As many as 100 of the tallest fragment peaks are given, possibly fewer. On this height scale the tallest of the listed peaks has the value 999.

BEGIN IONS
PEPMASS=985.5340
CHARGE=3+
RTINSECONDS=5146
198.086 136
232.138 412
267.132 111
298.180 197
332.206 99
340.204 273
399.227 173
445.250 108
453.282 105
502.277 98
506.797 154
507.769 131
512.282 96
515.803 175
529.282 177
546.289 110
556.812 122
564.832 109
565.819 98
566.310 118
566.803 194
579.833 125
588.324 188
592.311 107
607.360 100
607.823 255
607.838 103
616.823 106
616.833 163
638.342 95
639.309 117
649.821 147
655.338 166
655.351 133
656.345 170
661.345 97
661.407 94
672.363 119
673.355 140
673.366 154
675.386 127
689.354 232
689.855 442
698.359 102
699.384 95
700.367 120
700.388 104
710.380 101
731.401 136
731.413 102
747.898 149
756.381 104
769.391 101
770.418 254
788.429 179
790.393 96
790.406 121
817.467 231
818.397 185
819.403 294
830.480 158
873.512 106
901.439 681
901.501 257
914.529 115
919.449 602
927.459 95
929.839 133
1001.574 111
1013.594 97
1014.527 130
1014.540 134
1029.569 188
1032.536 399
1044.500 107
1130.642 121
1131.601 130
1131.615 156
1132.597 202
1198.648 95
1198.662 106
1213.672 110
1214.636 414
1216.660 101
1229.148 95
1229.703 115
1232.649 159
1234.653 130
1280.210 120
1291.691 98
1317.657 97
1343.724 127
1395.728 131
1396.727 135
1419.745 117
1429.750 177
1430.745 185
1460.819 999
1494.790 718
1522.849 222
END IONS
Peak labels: y13 1460.819, b6 655.338, b7 +Y 818.397, b8 +T 919.449, b9 +L 1032.536, b10 +V 1131.601, b10++ 566.310, b11 +T 1232.649, b11++ 616.833, b12 +Y 1395.728, b12++ 698.359, b13 +V 1494.790, b13++ 747.898, y7-NH3 770.418, y12-H2O++ 673.366, y21-NH3++ 1198.662, b8-H2O 901.439, b9-H2O 1014.527, b9-H2O++ 507.769, b11-H2O 1214.636, b11-H2O++ 607.823, b12-H2O++ 689.354, b12-NH3++ 689.855, b20-H2O++ 1132.597, a7 790.406, int. PVTT 399.227, int. PNKL 453.282, int. PVTTF 546.289, b12 isotope 1396.727
Peptide candidates:
1. DSPNKLYTLVTYVPVTTFKNLQTVNV 0.90
Modifications: none
Chemical formula: C136H216N32O41
Monoisotopic mass: 2953.5801 Da
Share of listed intensity explained: 44%
Backbone bonds with an ion: 8 of 25
Measured neutral mass: 2953.580 Da

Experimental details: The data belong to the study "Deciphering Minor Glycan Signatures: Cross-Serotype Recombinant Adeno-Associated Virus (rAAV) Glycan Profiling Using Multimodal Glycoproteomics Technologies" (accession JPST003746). Experimental condition: organism: adeno-associated virus (recombinant vector); strain: AAV serotype 5; material: purified recombinant AAV vector preparation. The peptides come from proteins digested with Asp-N. The instrument was timsTOF fleX MALDI-2.